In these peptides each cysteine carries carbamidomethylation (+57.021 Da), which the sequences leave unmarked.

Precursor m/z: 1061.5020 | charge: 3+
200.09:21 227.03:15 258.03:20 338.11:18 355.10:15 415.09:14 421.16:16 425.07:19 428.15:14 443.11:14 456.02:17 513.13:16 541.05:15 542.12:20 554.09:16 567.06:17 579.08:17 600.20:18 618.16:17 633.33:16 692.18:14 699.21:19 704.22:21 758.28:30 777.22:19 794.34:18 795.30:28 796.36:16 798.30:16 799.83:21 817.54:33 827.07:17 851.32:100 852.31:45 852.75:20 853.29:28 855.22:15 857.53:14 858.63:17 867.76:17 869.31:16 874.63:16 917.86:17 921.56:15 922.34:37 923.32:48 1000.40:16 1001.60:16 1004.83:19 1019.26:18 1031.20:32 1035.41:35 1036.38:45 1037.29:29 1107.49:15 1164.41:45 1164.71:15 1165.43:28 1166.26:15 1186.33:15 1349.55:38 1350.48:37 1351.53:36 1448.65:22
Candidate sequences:
* FISHDTGYDPETDQQVWGAIAGPFEFVR: 99%
Modified residues: none; Elemental formula: C146H204N36O45; Precursor mass error: +1.9 ppm; Observed mass: 3181.484 Da; Order taken from the database: F1-D5, T6-G7, Y8-D9, E11-D13, W17-A19, P23-E25, F26-R28
Assignments: 421.16 (y3), 567.06 (b10²⁺), 600.20 (b5), 758.28 (b7), 794.34 (y6), 851.32 (y7), 852.31 (y7 13C), 852.75 (y15²⁺), 867.76 (b15²⁺), 917.86 (b16²⁺), 922.34 (y8), 1035.41 (y9), 1036.38 (b9), 1037.29 (b9 13C), 1349.55 (y12), 1350.48 (y12 13C), 1448.65 (y13)

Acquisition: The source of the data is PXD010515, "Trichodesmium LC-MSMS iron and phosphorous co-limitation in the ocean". The specimen is from Trichodesmium erythraeum IMS101. Sample details: strain: IMS101. Enzyme: trypsin. Tandem mass spectra were obtained on Orbitrap Fusion. MS2 resolution: low (0.5 m/z tolerance).